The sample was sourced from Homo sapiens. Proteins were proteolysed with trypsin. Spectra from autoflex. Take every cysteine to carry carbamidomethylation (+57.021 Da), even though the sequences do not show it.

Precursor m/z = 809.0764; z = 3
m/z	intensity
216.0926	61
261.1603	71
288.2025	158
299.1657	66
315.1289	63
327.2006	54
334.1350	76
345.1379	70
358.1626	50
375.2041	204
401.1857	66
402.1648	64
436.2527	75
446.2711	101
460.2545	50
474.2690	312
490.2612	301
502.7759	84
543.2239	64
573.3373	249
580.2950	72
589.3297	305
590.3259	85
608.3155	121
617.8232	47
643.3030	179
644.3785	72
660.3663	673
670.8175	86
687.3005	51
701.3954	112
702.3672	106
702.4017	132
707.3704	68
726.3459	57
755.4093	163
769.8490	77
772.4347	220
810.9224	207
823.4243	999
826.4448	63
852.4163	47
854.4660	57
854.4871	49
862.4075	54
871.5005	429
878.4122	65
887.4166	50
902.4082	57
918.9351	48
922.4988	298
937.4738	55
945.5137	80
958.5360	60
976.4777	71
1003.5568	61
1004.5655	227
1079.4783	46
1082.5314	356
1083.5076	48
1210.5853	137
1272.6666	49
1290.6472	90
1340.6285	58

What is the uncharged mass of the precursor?
2424.207 Da, found by subtracting 1.00728 from the m/z and multiplying the difference by 3.

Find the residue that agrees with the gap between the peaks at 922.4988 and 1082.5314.
The observed gap, 160.0326, agrees with the residue mass of cysteine (C) with carbamidomethylation, 160.0306.

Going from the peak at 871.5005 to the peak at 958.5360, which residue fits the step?
The spacing comes out at 87.0355. That corresponds to serine (S), residue mass 87.0320.

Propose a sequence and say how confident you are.
FLNVVQAVSQEGACVYAVSDLR
Match probability: 0.99

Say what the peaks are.
288.2025 y2, 490.2612 y4, 589.3297 y5, 660.3663 y6, 823.4243 y7, 922.4988 y8, 1082.5314 y9, 1210.5853 y11, 976.4777 y18^2, 261.1603 b2, 375.2041 b3, 474.2690 b4, 573.3373 b5, 701.3954 b6, 772.4347 b7, 871.5005 b8, 958.5360 b9, 1272.6666 b12, 755.4093 b7-17, 854.4871 b8-17, 315.1289 int QEG, 327.2006 int LNV, 345.1379 int SQE

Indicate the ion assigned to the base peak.
m/z 823.4243: y7, the last 7 residues (YAVSDLR), charge 1+.

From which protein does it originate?
Glutathione hydrolase 5 proenzyme (GGT5, P36269), residues 557 to 578.

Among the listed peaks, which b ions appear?
b2, b3, b4, b5, b6, b7, b8, b9 and b12.

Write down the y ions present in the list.
y2, y4, y5, y6, y7, y8, y9, y11 and y18.